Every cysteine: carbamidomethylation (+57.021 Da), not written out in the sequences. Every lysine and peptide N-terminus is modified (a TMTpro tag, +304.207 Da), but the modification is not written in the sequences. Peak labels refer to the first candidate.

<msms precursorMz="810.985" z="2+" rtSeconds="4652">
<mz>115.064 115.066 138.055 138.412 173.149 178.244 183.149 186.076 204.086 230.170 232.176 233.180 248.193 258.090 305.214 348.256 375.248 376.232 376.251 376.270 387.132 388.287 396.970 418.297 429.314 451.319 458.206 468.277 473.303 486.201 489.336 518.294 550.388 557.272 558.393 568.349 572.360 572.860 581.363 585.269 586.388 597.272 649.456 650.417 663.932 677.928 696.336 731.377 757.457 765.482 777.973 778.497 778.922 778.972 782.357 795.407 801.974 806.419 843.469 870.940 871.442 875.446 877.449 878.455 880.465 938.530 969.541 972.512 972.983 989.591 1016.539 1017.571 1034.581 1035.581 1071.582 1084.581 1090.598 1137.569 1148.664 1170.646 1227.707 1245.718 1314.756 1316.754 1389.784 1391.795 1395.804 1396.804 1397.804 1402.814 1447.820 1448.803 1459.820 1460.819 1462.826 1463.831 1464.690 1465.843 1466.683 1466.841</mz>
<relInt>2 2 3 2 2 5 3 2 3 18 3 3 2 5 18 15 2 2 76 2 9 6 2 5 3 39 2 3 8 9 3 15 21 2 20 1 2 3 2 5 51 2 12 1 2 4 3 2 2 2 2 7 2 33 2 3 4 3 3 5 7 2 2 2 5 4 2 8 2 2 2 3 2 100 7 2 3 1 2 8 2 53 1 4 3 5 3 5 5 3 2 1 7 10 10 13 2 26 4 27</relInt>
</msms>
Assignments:
mz,ion
451.319,y1+
550.388,y2+
649.456,y3+
778.497,y4+
938.530,y5+
1035.581,y6+
518.294,y6++
1148.664,y7+
1245.718,y8+
376.251,b1+
473.303,b2+
586.388,b3+
843.469,b5+
972.512,b6+
1071.582,b7+
1170.646,b8+
1017.571,y6-H2O+
1227.707,y8-H2O+
348.256,a1+
558.393,a3+
801.974,parent-H2O++
258.090,int. PC
387.132,int. PCE
486.201,int. PCEV
585.269,int. PCEVV
597.272,int. PIPCE
696.336,int. PIPCEV
305.214,tag ion
Ranked matches:
- APIPCEVVK - 99%
Explained intensity: 62%; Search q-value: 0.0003; Source protein: AT-rich interactive domain-containing protein 2 (ARID2, Q68CP9); Position in protein: 707-715

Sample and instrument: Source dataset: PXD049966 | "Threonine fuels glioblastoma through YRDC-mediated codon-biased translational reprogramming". The sample was prepared from Homo sapiens. Recorded for this sample: strain: GSC456; material: glioblastoma stem cells; health: glioblastoma; fraction: 04. Protease for the digest: trypsin. Which instrument and fragmentation? Orbitrap Fusion Lumos and HCD.